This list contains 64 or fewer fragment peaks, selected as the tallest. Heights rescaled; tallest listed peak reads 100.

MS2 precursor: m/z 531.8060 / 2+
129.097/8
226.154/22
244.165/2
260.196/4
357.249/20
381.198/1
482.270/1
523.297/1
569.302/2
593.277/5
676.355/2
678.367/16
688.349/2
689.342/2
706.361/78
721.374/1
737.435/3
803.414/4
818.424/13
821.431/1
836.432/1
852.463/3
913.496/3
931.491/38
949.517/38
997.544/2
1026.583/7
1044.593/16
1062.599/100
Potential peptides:
#1 LPDRSHPKL, 99%
Molecular formula: C47H79N15O13
Calculated monoisotopic mass: 1061.5982 Da
Mass error: -0.7 ppm
Intensity explained: 76%
Cleavages seen: 7 of 8
Protein: tRNA (adenine(58)-N(1))-methyltransferase non-catalytic subunit TRM6 (TRMT6, Q9UJA5)
Stretches of unproven order: K8-L9
Fragment annotation:
129.097/8 unknown
226.154/22 internal PK
244.165/2 unknown
260.196/4 y2+
357.249/20 y3+
381.198/1 internal RSH
482.270/1 b4+
523.297/1 unknown
569.302/2 b5+
593.277/5 internal PDRSH
676.355/2 unknown
678.367/16 a6+
688.349/2 b6-H2O+
689.342/2 unknown
706.361/78 b6+
721.374/1 unknown
737.435/3 y6+
803.414/4 b7+
818.424/13 unknown
821.431/1 unknown
836.432/1 unknown
852.463/3 y7+
913.496/3 b8-H2O+
931.491/38 unknown
949.517/38 y8+
997.544/2 unknown
1026.583/7 unknown
1044.593/16 unknown
1062.599/100 parent+

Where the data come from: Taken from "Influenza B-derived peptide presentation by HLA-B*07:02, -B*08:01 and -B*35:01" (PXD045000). Taxon: Homo sapiens. Sample details: strain: C1R.B*07:02; material: B-lymphoblastoid cells; genotype: transfected with HLA-B*07:02; treatment: uninfected; extract: HLA class I peptides immunopurified with W6/32 antibody; fraction: pool 1. There was no protease digestion in this experiment. Tandem mass spectra were obtained on Q Exactive.